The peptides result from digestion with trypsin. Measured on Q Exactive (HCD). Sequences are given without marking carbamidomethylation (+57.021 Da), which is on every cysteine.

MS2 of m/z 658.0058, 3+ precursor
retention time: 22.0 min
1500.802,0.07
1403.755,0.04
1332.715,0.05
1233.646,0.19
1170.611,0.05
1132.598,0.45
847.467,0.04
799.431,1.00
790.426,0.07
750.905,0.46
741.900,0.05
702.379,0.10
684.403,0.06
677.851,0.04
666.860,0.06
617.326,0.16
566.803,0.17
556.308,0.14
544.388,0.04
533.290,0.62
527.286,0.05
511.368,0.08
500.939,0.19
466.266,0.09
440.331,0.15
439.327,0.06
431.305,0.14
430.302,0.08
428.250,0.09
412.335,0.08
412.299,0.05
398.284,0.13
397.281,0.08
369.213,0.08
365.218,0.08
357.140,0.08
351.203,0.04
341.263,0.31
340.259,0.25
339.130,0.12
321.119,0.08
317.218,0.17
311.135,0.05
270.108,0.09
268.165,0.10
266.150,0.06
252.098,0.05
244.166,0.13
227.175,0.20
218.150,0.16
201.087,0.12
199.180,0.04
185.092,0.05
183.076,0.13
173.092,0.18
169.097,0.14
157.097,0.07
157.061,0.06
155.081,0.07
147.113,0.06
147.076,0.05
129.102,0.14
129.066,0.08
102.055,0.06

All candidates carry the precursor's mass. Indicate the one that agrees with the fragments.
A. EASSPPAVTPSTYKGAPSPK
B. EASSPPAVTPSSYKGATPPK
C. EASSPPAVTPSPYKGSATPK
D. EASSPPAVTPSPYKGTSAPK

Candidate A. The counts of b and y ions that match are 18 for A, 14 for B, 14 for C and 14 for D.

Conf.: 99%
Annotated peaks: 147.113: y1, 244.166: y2, 428.250: y4, 556.308: y6, 684.403: y7, 847.467: y8, 1132.598: y11, 566.803: y11(2+), 1233.646: y12, 617.326: y12(2+), 1332.715: y13, 666.860: y13(2+), 1403.755: y14, 702.379: y14(2+), 1500.802: y15, 750.905: y15(2+), 799.431: y16(2+), 201.087: b2, 129.102: y1-H2O, 157.097: y3-H2O(2+), 741.900: y15-H2O(2+), 790.426: y16-H2O(2+), 183.076: b2-H2O, 270.108: b3-H2O, 357.140: b4-H2O, 102.055: a1, 173.092: a2, 129.066: int. GA, 169.097: int. PA, 185.092: int. SP, 266.150: int. PPA, 268.165: int. PAV, 365.218: int. PPAV, 369.213: int. PAVT, 466.266: int. PPAVT